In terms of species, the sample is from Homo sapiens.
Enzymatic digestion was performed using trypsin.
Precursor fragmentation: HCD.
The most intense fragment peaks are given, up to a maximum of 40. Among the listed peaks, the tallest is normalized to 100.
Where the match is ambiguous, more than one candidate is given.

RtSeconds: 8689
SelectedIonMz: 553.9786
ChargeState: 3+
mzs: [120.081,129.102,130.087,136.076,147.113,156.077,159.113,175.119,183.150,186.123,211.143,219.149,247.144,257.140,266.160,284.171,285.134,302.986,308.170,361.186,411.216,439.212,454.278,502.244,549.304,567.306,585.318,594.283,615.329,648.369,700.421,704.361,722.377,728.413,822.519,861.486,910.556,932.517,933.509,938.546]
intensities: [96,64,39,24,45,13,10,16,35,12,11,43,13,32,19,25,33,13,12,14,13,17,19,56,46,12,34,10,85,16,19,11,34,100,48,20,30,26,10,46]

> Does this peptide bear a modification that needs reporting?
No, there is none to report.

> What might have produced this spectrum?
VRMDLLPLHMGLHK [0.99]

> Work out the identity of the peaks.
b6: 728.413
b2-NH3^2: 120.081
b5: 615.329
y1-H2O: 129.102
b4: 502.244
b8: 938.546
y1: 147.113
y1-NH3: 130.087
int. LP-CO: 183.150
y5: 585.318
y6: 722.377
a8: 910.556
y8: 932.517
y2: 284.171
a6: 700.421
y4: 454.278
y2-H2O: 266.160
int. LHMG: 439.212
b5^2: 308.170
int. LP: 211.143